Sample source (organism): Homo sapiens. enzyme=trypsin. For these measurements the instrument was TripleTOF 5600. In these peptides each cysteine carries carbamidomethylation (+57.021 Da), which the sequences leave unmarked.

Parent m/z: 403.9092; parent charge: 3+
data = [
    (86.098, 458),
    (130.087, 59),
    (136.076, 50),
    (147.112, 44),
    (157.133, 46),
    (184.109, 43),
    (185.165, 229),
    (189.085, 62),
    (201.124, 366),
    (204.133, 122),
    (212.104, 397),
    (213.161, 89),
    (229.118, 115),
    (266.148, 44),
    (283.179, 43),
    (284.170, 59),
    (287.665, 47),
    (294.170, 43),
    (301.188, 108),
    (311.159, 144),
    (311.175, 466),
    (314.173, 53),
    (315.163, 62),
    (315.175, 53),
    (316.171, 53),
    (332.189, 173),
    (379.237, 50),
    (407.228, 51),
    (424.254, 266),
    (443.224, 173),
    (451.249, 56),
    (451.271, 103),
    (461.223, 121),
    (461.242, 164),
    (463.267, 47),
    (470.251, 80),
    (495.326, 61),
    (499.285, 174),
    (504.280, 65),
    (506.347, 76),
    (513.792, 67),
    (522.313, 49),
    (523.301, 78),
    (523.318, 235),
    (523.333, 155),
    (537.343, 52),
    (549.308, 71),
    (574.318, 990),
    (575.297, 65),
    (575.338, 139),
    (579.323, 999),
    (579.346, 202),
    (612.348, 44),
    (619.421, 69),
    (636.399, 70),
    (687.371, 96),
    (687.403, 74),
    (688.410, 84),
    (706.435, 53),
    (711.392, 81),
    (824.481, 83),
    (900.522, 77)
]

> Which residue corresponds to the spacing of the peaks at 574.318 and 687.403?
The observed gap, 113.085, agrees with the residue mass of leucine or isoleucine (L/I), 113.084.

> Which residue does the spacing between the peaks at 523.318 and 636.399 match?
Gap: 113.081 | Match: leucine or isoleucine (L/I) | Residue mass: 113.084

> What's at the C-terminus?
Lysine, symbol K.

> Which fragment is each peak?
147.11: y1 +K | 204.13: y2 +G | 332.19: y3 +Q | 461.24: y4 +E | 574.32: y5 +L | 287.67: y5 2+ | 687.40: y6 +L | 900.52: y8 +NV | 499.29: y9 2+ +P | 213.16: b2 +IV | 424.25: b4 +PN | 523.32: b5 +V | 636.40: b6 +L | 130.09: y1-NH3 | 315.16: y3-NH3 | 443.22: y4-H2O | 407.23: b4-NH3 | 185.17: a2 | 495.33: a5 | 184.11: internal-PN-CO | 212.10: internal-PN | 86.10: immonium L/I

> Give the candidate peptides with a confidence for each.
1. IVPNVLLEQGK (almost certain)